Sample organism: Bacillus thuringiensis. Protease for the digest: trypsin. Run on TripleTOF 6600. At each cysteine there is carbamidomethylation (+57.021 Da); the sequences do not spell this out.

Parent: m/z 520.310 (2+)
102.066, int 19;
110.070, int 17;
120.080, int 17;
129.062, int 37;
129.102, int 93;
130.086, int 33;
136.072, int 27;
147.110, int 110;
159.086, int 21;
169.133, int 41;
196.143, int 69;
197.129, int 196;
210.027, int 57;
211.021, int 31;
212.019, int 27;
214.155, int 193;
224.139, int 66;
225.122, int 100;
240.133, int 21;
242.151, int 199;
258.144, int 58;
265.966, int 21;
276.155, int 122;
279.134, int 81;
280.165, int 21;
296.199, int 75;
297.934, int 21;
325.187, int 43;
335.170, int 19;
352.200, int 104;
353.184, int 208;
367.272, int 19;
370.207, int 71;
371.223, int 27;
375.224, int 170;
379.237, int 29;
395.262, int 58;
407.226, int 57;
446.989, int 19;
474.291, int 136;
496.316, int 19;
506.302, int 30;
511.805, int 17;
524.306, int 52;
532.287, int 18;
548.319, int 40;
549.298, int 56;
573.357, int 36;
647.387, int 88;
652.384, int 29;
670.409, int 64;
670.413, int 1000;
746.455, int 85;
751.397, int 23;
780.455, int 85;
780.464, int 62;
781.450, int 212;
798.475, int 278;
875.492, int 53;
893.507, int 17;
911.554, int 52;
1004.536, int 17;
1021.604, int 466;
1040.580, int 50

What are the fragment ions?
y1 +K (147.110) | y2 +E (276.155) | y3 +V (375.224) | y4 +V (474.291) | y5 +V (573.357) | y6 +P (670.413) | y7 +Q (798.475) | y8 +L (911.554) | b2 +QL (242.151) | b3 +Q (370.207) | b8 (893.507) | y1-H2O (129.102) | y1-NH3 (130.086) | y2-H2O (258.144) | y7-H2O (780.464) | y7-NH3 (781.450) | b2-H2O (224.139) | b2-NH3 (225.122) | b3-H2O (352.200) | b3-NH3 (353.184) | b5-H2O (548.319) | b5-NH3 (549.298) | b6-H2O (647.387) | b7-H2O (746.455) | b8-H2O (875.492) | a2 (214.155) | p-NH3(2+) (511.805) | int. PV-CO (169.133) | int. PV (197.129) | int. PVV (296.199) | int. QPV (325.187) | int. PVVV (395.262) | int. PVVVE (524.306)

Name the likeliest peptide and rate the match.
QLQPVVVEK
Reliability: very high, 99%

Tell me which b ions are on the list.
b2, b3 and b8.

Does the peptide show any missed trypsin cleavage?
Zero.

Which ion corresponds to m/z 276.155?
The signal at m/z 276.155 corresponds to y2, namely the last 2 residues (EK), charge 1+.

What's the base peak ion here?
The signal at m/z 670.413 corresponds to y6, namely the last 6 residues (PVVVEK), charge 1+.